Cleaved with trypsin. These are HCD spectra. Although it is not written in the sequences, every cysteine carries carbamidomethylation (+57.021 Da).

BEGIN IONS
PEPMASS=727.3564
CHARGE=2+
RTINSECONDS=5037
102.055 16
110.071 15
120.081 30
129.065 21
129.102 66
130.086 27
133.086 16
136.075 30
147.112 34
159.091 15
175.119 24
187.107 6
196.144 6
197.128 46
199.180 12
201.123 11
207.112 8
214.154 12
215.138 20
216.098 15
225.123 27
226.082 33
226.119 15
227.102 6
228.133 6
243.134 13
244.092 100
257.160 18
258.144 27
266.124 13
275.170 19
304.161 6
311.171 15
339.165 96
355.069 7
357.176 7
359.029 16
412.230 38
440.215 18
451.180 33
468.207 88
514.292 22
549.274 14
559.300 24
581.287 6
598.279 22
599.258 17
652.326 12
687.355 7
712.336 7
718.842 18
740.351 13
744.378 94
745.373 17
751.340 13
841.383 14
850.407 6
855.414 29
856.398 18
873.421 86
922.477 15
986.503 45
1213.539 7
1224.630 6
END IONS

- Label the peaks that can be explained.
  102.06: immonium E, 110.07: immonium H, 120.08: immonium F, 129.10: y1-H2O, 130.09: y1-NH3, 147.11: y1, 197.13: a2, 207.11: b2-H2O, 215.14: int. EL-CO, 216.10: int. NE-CO, 225.12: b2, 226.08: int. NE-H2O, 228.13: int. IN, 243.13: int. EL, 244.09: int. NE, 257.16: y2-H2O, 258.14: y2-NH3, 266.12: int. HQ, 275.17: y2, 311.17: a3, 339.17: b3, 357.18: int. INE, 412.23: y3, 440.22: a4, 451.18: b4-NH3, 468.21: b4, 549.27: y9-H2O(2+), 559.30: y4, 581.29: b5, 687.36: y5, 718.84: parent-NH3(2+), 744.38: y6, 855.41: y7-H2O, 856.40: y7-NH3, 873.42: y7, 986.50: y8

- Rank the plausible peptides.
  1) (pyro)-QINELEGQFHQK | confident, 99%

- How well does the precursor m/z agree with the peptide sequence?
  The error is -1.0 ppm relative to the theoretical m/z of 727.3571.

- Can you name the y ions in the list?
  y1, y2, y3, y4, y5, y6, y7 and y8.

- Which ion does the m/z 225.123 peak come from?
  Ion b2 is the peak at m/z 225.123: the first 2 residues (QI), charge 1+.

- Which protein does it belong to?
  Basal body-orientation factor 1 (BBOF1, Q8ND07), residues 124 to 135.